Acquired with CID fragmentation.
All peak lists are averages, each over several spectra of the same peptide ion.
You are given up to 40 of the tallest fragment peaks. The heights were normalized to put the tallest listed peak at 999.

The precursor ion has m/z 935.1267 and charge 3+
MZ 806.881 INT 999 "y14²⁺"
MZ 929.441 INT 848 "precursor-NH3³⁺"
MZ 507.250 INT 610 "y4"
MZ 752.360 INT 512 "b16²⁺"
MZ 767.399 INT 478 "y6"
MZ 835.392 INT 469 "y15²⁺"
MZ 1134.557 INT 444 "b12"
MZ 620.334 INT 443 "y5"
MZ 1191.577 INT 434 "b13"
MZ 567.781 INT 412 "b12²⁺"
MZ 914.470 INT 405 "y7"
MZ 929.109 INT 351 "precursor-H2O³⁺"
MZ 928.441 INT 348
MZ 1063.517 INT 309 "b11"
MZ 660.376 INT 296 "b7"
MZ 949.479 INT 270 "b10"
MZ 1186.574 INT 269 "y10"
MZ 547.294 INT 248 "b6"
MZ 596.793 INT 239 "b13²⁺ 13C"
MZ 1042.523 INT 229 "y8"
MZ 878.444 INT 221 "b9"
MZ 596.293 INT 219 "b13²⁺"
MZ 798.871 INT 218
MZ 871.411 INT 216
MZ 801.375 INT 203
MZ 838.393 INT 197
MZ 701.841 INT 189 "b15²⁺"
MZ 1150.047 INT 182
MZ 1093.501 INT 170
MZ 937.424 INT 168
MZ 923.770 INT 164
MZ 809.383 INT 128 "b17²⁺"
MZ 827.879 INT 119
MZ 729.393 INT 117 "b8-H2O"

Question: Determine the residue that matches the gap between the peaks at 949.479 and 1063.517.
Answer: Subtraction gives 114.038, which matches the residue mass of asparagine (N) (114.043).

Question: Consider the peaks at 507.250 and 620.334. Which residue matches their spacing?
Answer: Observed 113.084, residue mass 113.084, matched to leucine or isoleucine (L/I).

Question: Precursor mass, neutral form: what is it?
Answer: 2802.358 Da, found by subtracting 1.00728 from the m/z and multiplying the difference by 3.

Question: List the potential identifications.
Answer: HVGPGVLSMANAGPNTNGSQFFIC(+57.02)TVK (prob. 99%)

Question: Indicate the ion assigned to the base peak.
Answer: The m/z 806.881 peak is y14²⁺, meaning the last 14 residues (PNTNGSQFFICTVK), charge 2+.